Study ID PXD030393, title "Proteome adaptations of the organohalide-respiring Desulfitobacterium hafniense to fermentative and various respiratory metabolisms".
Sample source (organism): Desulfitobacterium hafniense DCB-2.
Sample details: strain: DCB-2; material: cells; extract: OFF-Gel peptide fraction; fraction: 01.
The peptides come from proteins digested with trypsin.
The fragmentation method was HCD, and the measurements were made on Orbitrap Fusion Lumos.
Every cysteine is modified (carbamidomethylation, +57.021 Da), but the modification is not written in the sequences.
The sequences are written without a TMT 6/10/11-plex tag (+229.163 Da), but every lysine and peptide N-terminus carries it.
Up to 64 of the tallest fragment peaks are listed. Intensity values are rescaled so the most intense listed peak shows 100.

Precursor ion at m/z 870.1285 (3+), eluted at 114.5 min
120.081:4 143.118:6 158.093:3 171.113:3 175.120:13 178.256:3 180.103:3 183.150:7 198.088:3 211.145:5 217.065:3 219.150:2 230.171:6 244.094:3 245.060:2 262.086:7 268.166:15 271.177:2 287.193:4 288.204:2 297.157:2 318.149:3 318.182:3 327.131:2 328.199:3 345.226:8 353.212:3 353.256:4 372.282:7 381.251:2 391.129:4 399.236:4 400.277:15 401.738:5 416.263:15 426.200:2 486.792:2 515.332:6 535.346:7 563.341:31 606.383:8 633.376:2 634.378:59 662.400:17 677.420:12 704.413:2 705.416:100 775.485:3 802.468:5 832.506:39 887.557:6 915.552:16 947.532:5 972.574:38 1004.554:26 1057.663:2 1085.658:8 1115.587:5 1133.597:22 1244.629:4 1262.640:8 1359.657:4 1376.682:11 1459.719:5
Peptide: GLYAAPLGIM(+15.99)NEEGDGIFVAGIR (very strong)
Calculated monoisotopic mass: 2607.3570 Da
Precursor error: +2.6 ppm
Explained intensity: 94%
Bonds covered: 22 of 22
Order not fixed by the main ion series: none
Peak annotations:
120.081 4 immonium F
143.118 6 internal LG-CO
158.093 3 y1-NH3
171.113 3 internal LG
175.120 13 y1
178.256 3 unassigned
180.103 3 unassigned
183.150 7 internal PL-CO
198.088 3 unassigned
211.145 5 internal PL
217.065 3 unassigned
219.150 2 unassigned
230.171 6 whole tag
244.094 3 internal NE
245.060 2 unassigned
262.086 7 internal M(+15.99)N
268.166 15 internal PLG
271.177 2 y2-NH3
287.193 4 b1
288.204 2 y2
297.157 2 unassigned
318.149 3 internal GIM(+15.99)
318.182 3 internal GIF
327.131 2 unassigned
328.199 3 y3-NH3
345.226 8 y3
353.212 3 unassigned
353.256 4 unassigned
372.282 7 a2
381.251 2 internal PLGI
391.129 4 internal M(+15.99)NE
399.236 4 y4-NH3
400.277 15 b2
401.738 5 unassigned
416.263 15 y4
426.200 2 unassigned
486.792 2 unassigned
515.332 6 y5
535.346 7 a3
563.341 31 b3
606.383 8 a4
633.376 2 unassigned
634.378 59 b4
662.400 17 y6
677.420 12 a5
704.413 2 unassigned
705.416 100 b5
775.485 3 y7
802.468 5 b6
832.506 39 y8
887.557 6 a7
915.552 16 b7
947.532 5 y9
972.574 38 b8
1004.554 26 y10
1057.663 2 a9
1085.658 8 b9
1115.587 5 y11-H2O
1133.597 22 y11
1244.629 4 y12-H2O
1262.640 8 y12
1359.657 4 y13-NH3
1376.682 11 y13
1459.719 5 y14-CH4SO